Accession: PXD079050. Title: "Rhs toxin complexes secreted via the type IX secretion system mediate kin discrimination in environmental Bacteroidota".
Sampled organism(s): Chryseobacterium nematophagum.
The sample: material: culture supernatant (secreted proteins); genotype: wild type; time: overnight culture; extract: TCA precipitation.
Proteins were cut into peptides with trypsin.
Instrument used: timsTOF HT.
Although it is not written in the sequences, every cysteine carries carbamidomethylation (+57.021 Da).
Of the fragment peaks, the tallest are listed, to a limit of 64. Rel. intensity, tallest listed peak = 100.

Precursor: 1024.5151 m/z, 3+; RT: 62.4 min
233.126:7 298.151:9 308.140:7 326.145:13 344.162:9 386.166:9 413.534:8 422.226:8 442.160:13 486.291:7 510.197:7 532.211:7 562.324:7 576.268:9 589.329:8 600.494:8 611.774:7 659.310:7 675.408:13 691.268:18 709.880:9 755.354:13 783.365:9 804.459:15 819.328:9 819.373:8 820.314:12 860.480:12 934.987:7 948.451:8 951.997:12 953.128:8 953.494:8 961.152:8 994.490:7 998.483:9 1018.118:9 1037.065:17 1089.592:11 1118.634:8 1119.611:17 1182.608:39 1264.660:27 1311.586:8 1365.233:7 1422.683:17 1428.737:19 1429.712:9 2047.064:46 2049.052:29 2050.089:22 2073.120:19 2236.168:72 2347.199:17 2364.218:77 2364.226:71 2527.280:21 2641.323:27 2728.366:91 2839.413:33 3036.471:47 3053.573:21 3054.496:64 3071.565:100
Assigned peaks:
* 562.324 = y5
* 675.408 = y6 +L
* 860.480 = y8 +NA
* 951.997 = y18++
* 2073.120 = y20 +GL
* 1037.065 = y20++
* 2236.168 = y21 +Y
* 2364.226 = y22 +Q
* 1182.608 = y22++
* 2527.280 = y23 +Y
* 2641.323 = y24 +N
* 2728.366 = y25 +S
* 1428.737 = y26++ +Q
* 344.162 = b3 +NTQ
* 1311.586 = b12
* 422.226 = y8-NH3++
* 2347.199 = y22-NH3
* 2839.413 = y26-NH3
* 326.145 = b3-H2O
* 691.268 = b6-NH3
* 819.328 = b7-NH3
ID: NTQSNYQYGLAALTEVLDTENALTDAKK
How sure: 90%
PTMs: none | Chemical formula: C132H211N35O49 | Mass error: +4.5 ppm | Bond coverage: 12 of 27 | Observed mass: 3070.523 Da | Order not fixed by the main ion series: N1-T2, G9-L10, L13-E20, N21-A22, T24-K28